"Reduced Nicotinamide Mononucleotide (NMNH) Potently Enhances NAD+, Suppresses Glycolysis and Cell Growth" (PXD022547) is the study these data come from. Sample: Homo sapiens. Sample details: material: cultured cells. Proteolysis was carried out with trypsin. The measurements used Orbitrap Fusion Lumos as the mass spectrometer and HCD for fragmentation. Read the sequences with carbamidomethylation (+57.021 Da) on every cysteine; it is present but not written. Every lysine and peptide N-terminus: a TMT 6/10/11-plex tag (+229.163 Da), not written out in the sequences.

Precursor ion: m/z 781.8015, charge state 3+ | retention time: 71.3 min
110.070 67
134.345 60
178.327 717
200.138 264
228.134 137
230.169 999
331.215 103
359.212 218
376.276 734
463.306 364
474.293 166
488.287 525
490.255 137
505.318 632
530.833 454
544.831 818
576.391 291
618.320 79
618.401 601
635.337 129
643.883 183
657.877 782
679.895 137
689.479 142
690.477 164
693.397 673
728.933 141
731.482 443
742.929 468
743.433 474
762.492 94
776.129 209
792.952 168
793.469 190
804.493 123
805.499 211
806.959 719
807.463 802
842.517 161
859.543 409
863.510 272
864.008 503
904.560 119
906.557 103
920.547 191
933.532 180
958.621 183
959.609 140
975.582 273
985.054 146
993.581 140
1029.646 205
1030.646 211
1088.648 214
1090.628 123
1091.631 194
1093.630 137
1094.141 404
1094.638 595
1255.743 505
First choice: EMQKLPEAVQLIEK (very high)
Precursor error: -1.1 ppm
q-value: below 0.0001
Source protein: Gamma-soluble NSF attachment protein (NAPG, Q99747)
Organism: Homo sapiens
Measured neutral mass: 2342.383 Da
Fragment assignments: tag ion 230.169, b5^2 544.831, b10^2+i 807.463, b7^2 657.877, y1 376.276, b10^2 806.959, b8^2 693.397, y2 505.318, y3 618.401, b4^2 488.287, y9 1255.743, b11^2+i 864.008, b9^2+i 743.433, b9^2 742.929, y4 731.482, y5 859.543, b11^2 863.510, internal-VQ-CO 200.138, b1 359.212, b5 1088.648, y7+i 1030.646, precursor-NH3^3 776.129, y7 1029.646, y6 958.621, y5-NH3 842.517, internal-VQ 228.134, b2 490.255, a1 331.215